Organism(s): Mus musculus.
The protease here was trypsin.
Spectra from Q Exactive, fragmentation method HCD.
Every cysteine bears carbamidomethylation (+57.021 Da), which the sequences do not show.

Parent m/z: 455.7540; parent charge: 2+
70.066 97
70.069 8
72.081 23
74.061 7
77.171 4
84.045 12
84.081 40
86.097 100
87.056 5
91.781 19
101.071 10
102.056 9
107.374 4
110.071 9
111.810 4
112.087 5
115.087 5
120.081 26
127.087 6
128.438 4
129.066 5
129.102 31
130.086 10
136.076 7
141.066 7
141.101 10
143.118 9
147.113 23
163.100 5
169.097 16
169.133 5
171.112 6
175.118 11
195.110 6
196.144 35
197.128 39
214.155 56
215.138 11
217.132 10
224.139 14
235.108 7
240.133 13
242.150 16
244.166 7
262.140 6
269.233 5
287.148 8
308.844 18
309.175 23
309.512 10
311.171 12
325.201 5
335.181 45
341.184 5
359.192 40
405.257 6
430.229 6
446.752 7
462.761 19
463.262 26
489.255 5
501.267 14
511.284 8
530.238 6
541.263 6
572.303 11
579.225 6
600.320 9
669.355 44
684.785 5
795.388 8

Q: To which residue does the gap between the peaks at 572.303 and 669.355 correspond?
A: The distance between the peaks is 97.052, which fits the residue mass of proline (P), 97.053.

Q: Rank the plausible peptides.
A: QLPAAAPDK
Confidence: confident, 99%

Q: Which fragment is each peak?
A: {"70.066": "P immonium", "84.045": "Q-NH3 immonium", "84.081": "K-NH3 immonium", "86.097": "L/I immonium", "101.071": "a1", "129.102": "y1-H2O", "130.086": "y1-NH3", "141.101": "internal-PA-CO", "147.113": "y1", "169.097": "internal-PA", "214.155": "a2", "224.139": "b2-H2O", "240.133": "internal-PAA", "242.150": "b2", "262.140": "y2", "311.171": "internal-PAAA", "335.181": "y7++", "341.184": "y3-H2O", "359.192": "y3", "430.229": "y4", "446.752": "precursor-H2O++", "463.262": "b5-H2O", "501.267": "y5", "572.303": "y6", "669.355": "y7"}